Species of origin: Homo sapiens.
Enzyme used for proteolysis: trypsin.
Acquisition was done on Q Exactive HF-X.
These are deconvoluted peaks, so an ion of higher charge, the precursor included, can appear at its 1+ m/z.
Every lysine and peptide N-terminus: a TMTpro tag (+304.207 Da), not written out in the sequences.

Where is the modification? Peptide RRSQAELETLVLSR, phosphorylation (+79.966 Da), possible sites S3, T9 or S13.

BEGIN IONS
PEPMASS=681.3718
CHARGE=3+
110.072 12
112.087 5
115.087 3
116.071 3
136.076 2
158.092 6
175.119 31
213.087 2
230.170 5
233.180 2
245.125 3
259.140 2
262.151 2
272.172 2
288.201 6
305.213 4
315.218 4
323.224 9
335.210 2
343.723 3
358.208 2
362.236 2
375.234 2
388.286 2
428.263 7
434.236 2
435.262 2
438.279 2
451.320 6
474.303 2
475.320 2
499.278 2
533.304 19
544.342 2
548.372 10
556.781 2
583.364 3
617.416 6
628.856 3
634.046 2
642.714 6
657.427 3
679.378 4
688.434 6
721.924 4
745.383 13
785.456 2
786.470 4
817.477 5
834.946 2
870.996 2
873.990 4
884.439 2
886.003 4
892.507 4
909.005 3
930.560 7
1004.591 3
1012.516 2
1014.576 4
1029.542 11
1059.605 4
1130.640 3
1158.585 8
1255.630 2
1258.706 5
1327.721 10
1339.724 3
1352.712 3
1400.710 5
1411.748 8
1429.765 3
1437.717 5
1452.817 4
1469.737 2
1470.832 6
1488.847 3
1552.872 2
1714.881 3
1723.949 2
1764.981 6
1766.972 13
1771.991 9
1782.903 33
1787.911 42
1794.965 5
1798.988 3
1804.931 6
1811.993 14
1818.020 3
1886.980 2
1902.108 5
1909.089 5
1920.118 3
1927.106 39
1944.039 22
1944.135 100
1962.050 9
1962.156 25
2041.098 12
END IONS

y6+ at 688.434, y8+ at 930.560 and y11+ at 1258.706 can be matched with the modification on S3, but not with it on T9. A fit to y6+ at 688.434, y8+ at 930.560 and y11+ at 1258.706 is obtained with S3 and not with S13. The modification is assigned to S3: RRS(ph)QAELETLVLSR.

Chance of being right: 0.99
Peak annotations:
112.087,immonium R-NH3
158.092,y1-NH3+
175.119,y1+
245.125,y2-NH3+
262.151,y2+
305.213,tag ion
343.723,b3-H3PO4++
358.208,y3-NH3+
375.234,y3+
474.303,y4+
556.781,b6++
617.416,b2+
628.856,b8-H3PO4++
679.378,b9-H3PO4++
688.434,y6+
785.456,b11-H3PO4++
817.477,y7+
930.560,y8+
1014.576,b6-H3PO4+
1059.605,y9+
1130.640,y10+
1258.706,y11+
1327.721,y12-H3PO4+
1437.717,b9-H2O+
1470.832,b10-H3PO4+